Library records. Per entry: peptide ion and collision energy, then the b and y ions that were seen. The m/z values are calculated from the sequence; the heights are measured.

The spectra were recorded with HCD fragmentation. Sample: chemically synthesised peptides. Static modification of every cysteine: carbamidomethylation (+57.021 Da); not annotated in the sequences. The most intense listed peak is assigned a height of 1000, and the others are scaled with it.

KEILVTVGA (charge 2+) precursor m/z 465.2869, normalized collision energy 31
147.076(1000) [y2]  246.145(156) [y3]  258.145(145) [b2]  347.193(85) [y4]  371.229(141) [b3]
484.313(191) [b4]  583.381(371) [b5]  684.429(577) [b6]  783.497(91) [b7]  840.519(64) [b8]

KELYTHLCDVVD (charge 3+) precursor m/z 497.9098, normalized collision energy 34
134.045(585) [y1]  233.113(100) [y2]  258.145(34) [b2]  371.229(45) [b3]  386.703(49) [b6^2+]
443.245(64) [b7^2+]  523.260(98) [b8^2+]  534.292(27) [b4]  580.774(1000) [b9^2+]  630.308(180) [b10^2+]
635.340(24) [b5]  772.399(56) [b6]  885.483(34) [b7]  1160.541(39) [b9]  1259.609(16) [b10]

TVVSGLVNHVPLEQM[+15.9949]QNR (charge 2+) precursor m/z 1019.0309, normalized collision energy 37
175.119(142) [y1]  201.123(566) [b2]  289.162(48) [y2]  300.192(114) [b3]  387.224(43) [b4]
417.220(54) [y3]  444.245(111) [b5]  557.329(193) [b6]  656.398(73) [b7]  692.314(52) [y5]
770.441(63) [b8]  907.500(327) [b9]  968.507(1000) [y17^2+]  1006.568(148) [b10]  1031.494(631) [y8]
1130.562(97) [y9]  1267.621(46) [y10]

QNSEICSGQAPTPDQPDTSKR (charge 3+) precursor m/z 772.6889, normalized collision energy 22
175.119(32) [y1]  243.109(134) [b2]  303.214(6) [y2]  330.141(153) [b3]  352.190(234) [y6^2+]
390.246(12) [y3]  416.220(79) [y7^2+]  459.183(310) [b4]  473.733(6) [y8^2+]  491.294(34) [y4]
522.259(644) [y9^2+]  572.267(221) [b5]  572.783(33) [y10^2+]  606.321(8) [y5]  621.310(518) [y11^2+]
656.828(301) [y12^2+]  703.373(128) [y6]  720.857(55) [y13^2+]  732.298(58) [b6]  749.368(254) [y14^2+]
792.884(390) [y15^2+]  819.330(41) [b7]  831.432(59) [y7]  872.900(1000) [y16^2+]  876.352(20) [b8]
929.442(863) [y17^2+]  946.459(10) [y8]  993.963(299) [y18^2+]  1004.410(39) [b9]  1037.479(316) [y19^2+]
1043.512(78) [y9]  1075.447(86) [b10]  1094.500(108) [y20^2+]  1144.559(10) [y10]  1241.612(62) [y11]
1273.548(67) [b12]  1312.649(8) [y12]  1485.627(14) [b14]  1613.686(22) [b15]

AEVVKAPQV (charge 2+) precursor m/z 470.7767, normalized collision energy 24
118.086(122) [y1]  201.087(1000) [b2]  246.145(18) [y2]  300.155(294) [b3]  321.203(3) [y6^2+]
343.198(218) [y3]  348.208(14) [b7^2+]  370.737(167) [y7^2+]  399.224(72) [b4]  412.237(130) [b8^2+]
414.235(93) [y4]  435.258(13) [y8^2+]  527.319(21) [b5]  542.330(279) [y5]  598.356(94) [b6]
641.398(578) [y6]  695.409(48) [b7]  740.466(746) [y7]  823.467(184) [b8]  869.509(8) [y8]